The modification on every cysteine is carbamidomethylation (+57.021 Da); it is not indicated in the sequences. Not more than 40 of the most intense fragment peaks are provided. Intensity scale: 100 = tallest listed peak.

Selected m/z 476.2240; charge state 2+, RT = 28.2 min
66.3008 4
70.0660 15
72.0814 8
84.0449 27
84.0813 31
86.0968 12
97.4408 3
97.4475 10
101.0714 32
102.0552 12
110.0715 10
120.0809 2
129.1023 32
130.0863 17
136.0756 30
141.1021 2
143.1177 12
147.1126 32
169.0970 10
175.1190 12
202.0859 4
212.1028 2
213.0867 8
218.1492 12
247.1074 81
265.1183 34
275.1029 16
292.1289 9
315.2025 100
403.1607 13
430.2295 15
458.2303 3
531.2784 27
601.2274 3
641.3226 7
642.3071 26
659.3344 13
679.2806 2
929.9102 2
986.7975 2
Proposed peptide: EYQTDPAK 99%
Modifications: none | Mass error: -1.1 ppm | Intensity explained: 75% | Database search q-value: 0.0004 | Protein: Protein unc-13 homolog A (Unc13a, Q4KUS2) | Position in protein: 1031-1038 | Protein's organism: Mus musculus | Neutral mass: 950.433 Da
Peak identities:
- imm(P), 70.0660
- imm(E-18), 84.0449
- imm(K-17), 84.0813
- imm(Q), 101.0714
- a1, 102.0552
- y1-18, 129.1023
- y1-17, 130.0863
- imm(Y), 136.0756
- internal-PA-28, 141.1021
- y1, 147.1126
- internal-PA, 169.0970
- internal-DP, 213.0867
- y2, 218.1492
- a2, 265.1183
- b2-18, 275.1029
- internal-YQ, 292.1289
- y3, 315.2025
- b3-18, 403.1607
- y4, 430.2295
- y5, 531.2784
- y6-18, 641.3226
- y6-17, 642.3071
- y6, 659.3344

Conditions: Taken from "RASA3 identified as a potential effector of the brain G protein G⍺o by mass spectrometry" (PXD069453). The specimen is from Mus musculus. Recorded for this sample: material: whole brain lysate immunoprecipitate; treatment: control IgG IP; extract: gel plug in-gel tryptic digest. Protease used: trypsin. How were the spectra acquired? On Q Exactive Plus, using HCD.